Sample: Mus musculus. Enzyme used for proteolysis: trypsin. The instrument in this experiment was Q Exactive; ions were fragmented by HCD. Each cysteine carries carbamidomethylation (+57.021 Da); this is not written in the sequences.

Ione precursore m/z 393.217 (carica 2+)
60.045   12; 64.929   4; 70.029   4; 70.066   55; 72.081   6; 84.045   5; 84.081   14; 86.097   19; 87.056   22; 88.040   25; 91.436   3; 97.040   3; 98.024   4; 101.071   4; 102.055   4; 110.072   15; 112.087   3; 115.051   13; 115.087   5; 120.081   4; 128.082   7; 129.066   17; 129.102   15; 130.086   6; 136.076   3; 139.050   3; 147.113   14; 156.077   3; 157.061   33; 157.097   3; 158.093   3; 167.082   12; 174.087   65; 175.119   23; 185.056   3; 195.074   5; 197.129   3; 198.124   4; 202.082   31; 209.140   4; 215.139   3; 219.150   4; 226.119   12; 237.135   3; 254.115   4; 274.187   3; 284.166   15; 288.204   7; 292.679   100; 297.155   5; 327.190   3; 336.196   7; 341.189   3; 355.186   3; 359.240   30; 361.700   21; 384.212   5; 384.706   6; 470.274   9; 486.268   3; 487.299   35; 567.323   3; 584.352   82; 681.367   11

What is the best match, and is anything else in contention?
NSPQALR (0.99)

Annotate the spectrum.
60.045 (imm S), 70.066 (imm P), 84.045 (imm Q-NH3), 86.097 (imm L/I), 87.056 (a1), 101.071 (imm Q), 112.087 (imm R-NH3), 158.093 (y1-NH3), 174.087 (a2), 175.119 (y1), 185.056 (b2-NH3), 198.124 (int PQ-CO), 202.082 (b2), 226.119 (int PQ), 284.166 (y5-NH3++), 288.204 (y2), 292.679 (y5++), 297.155 (int PQA), 327.190 (y6-H2O++), 336.196 (y6++), 359.240 (y3), 384.212 (precursor-H2O++), 384.706 (precursor-NH3++), 470.274 (y4-NH3), 487.299 (y4), 567.323 (y5-NH3), 584.352 (y5)

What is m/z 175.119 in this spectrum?
m/z 175.119 = y1; the last residue (R), charge 1+.

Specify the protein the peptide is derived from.
Serine/threonine-protein kinase TAO1 (Taok1, Q5F2E8), residues 964 to 970.

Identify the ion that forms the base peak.
The ion observed at m/z 292.679 is y5++. It represents the last 5 residues (PQALR), charge 2+.

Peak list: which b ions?
b2.